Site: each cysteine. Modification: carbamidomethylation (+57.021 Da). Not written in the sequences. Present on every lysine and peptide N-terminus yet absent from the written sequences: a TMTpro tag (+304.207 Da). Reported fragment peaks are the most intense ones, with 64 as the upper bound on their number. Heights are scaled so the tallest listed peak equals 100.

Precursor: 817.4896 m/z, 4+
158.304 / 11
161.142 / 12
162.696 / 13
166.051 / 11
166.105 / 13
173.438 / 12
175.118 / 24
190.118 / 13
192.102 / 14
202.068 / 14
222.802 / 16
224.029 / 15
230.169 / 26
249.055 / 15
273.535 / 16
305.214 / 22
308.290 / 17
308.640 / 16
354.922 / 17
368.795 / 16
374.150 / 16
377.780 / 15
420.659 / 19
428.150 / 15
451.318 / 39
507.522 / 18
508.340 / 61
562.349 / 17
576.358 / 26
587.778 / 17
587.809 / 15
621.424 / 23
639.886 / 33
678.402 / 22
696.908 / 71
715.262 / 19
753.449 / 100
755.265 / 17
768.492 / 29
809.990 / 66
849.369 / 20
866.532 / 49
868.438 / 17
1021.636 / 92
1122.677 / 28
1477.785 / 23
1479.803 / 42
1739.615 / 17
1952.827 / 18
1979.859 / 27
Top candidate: DKNALQNIILYHLTPGVFIGK
Probability: 99%
Molecular formula: C134[13C]21H251N31[15N]6O38 | Precursor error: -2.4 ppm | Share of listed intensity explained: 49% | Cleavages seen: 11 of 20 | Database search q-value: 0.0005 | Protein match: Periostin (POSTN, Q15063) | Location: 555-575 | Protein's organism: Homo sapiens
Assigned peaks: 305.21 (cleaved tag) | 451.32 (y1) | 508.34 (y2) | 621.42 (y3) | 639.89 (b6^2) | 678.40 (y10-NH3^2) | 696.91 (b7^2) | 753.45 (b8^2) | 768.49 (y4) | 809.99 (b9^2) | 866.53 (b10^2) | 1021.64 (y7) | 1122.68 (y8)

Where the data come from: Material from Homo sapiens was analysed. Recorded for this sample: strain: IMR-90; material: lung fibroblast culture supernatant (secretome); method: TMT multiplexed, Orbitrap Fusion Lumos; extract: tryptic peptides. Digestion protease: trypsin.